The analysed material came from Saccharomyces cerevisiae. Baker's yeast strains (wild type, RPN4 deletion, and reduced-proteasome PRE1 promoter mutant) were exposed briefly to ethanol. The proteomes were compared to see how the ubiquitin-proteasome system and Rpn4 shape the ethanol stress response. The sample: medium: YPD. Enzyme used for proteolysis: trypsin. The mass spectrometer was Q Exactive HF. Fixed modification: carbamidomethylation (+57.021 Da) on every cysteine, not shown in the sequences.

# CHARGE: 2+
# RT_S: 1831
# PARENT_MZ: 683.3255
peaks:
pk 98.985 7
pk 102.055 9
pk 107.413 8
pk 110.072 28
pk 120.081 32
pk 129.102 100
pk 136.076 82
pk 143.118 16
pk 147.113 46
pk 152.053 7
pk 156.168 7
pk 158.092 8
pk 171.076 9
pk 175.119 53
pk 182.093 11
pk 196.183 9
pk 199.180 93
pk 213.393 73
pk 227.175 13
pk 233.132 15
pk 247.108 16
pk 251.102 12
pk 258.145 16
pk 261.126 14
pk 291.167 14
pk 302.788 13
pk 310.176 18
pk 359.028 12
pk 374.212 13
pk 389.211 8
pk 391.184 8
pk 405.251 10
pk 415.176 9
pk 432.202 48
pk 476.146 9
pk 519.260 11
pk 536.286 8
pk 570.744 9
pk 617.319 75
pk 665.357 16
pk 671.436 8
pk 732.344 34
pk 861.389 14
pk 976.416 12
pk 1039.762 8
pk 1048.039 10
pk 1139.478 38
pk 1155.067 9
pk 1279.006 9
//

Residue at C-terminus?
It is arginine (R).

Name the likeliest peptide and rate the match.
IIYDEDGKPCR (secure)

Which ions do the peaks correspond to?
  199.180 a2
  136.076 imm(Y)
  617.319 y5
  175.119 y1
  432.202 y3
  1139.478 y9
  732.344 y6
  861.389 y7
  227.175 b2
  976.416 y8
  415.176 y3-NH3
  102.055 imm(E)
  158.092 y1-NH3

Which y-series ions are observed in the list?
y1, y3, y5, y6, y7, y8 and y9.